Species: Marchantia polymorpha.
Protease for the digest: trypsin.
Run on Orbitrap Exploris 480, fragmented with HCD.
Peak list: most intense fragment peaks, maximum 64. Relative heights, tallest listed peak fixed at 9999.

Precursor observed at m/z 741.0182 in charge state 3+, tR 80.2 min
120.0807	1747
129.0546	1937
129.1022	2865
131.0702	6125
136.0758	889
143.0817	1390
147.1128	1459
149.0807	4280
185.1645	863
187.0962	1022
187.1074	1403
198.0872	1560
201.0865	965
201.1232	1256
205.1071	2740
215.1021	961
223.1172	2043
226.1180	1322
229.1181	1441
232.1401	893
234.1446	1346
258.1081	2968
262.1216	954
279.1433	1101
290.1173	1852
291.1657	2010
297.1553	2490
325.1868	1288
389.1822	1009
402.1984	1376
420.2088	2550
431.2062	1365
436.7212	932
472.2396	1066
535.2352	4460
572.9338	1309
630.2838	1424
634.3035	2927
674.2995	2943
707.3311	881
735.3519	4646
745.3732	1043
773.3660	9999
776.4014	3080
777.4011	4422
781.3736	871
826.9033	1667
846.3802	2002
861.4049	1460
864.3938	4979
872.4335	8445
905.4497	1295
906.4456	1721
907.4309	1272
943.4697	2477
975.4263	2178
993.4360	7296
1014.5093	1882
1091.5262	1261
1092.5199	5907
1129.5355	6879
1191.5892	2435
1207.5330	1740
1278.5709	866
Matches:
- KSVEDDVVAADVEETVDEGSK (99%)
Modified residues: none
Molecular formula: C91H149N23O41
Precursor mass error: +2.1 ppm
Neutral mass: 2220.033 Da
Order not fixed by the main ion series: K1-D6
Ions assigned:
mz,ion
129.1022,y1-H2O
143.0817,internal-AA
147.1128,y1
187.1074,internal-SV
201.1232,internal-TV
215.1021,internal-DV
229.1181,internal-VE
234.1446,y2
258.1081,internal-AAD
291.1657,y3
402.1984,y4-H2O
420.2088,y4
436.7212,b8^2
472.2396,b9^2
535.2352,y5
634.3035,y6
674.2995,b6
735.3519,y7
745.3732,a7
773.3660,b7
846.3802,y8-H2O
864.3938,y8
872.4335,b8
943.4697,b9
975.4263,y9-H2O
993.4360,y9
1014.5093,b10
1129.5355,b11
1207.5330,y11
1278.5709,y12